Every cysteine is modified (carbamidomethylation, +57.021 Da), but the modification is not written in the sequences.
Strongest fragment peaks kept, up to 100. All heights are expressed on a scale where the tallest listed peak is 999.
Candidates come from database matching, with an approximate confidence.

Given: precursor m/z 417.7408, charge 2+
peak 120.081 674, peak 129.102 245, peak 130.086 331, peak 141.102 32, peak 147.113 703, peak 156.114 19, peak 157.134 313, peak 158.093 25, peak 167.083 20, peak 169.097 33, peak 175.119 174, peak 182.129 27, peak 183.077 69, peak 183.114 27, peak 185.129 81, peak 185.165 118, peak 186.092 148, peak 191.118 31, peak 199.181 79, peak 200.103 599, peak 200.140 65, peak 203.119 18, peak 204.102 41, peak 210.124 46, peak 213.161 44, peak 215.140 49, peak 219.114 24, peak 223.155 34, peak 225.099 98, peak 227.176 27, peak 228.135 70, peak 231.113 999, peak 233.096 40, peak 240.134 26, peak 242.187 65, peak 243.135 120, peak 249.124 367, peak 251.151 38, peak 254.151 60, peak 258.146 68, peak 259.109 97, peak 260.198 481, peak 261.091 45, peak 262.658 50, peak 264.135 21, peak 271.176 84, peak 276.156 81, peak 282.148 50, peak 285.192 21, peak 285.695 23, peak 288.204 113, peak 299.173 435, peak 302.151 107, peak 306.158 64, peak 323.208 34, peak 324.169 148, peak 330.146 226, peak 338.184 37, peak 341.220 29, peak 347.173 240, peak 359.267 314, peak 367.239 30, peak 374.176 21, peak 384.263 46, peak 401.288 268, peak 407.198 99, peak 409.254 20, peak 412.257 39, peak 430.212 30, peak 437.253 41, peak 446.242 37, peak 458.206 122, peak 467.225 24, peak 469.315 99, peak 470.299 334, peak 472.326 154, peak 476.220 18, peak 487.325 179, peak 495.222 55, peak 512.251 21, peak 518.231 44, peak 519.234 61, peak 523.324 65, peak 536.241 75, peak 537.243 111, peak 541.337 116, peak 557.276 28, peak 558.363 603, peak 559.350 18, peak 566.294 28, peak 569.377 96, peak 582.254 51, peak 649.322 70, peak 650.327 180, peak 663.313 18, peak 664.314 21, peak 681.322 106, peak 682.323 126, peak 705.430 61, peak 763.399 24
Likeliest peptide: EFAQVIK (confidence 99%)
Formula: C39H63N9O11
Error: +2.8 ppm
Matched intensity: 48%
Bond coverage: 6 of 6
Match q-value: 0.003
Protein's organism: Mus musculus
Neutral mass: 833.467 Da
Ion assignments: 147.113 y1, 260.198 y2, 359.267 y3, 487.325 y4, 558.363 y5, 705.430 y6, 476.220 b4, 129.102 y1-H2O, 130.086 y1-NH3, 242.187 y2-H2O, 469.315 y4-H2O, 470.299 y4-NH3, 541.337 y5-NH3, 259.109 b2-H2O, 330.146 b3-H2O, 458.206 b4-H2O, 557.276 b5-H2O, 249.124 a2, 299.173 internal AQV, 341.220 internal QVI, 347.173 internal FAQ, 412.257 internal AQVI, 446.242 internal FAQV, 120.081 imm F
Probably co-isolated: VSHIEDPALIR (3+, m/z 417.23): 175.119 y1, 288.204 y2, 324.169 b3, 401.288 y3, 437.253 b4, 472.326 y4, 566.294 b5, 569.377 y5, 681.322 b6

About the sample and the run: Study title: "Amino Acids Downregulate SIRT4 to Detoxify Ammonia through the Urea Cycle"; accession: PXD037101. The sample derives from Mus musculus. The sample: material: liver; extract: carbamyl-lysine peptide immunoenrichment. The protease here was trypsin. Measured on Orbitrap Fusion Lumos (HCD).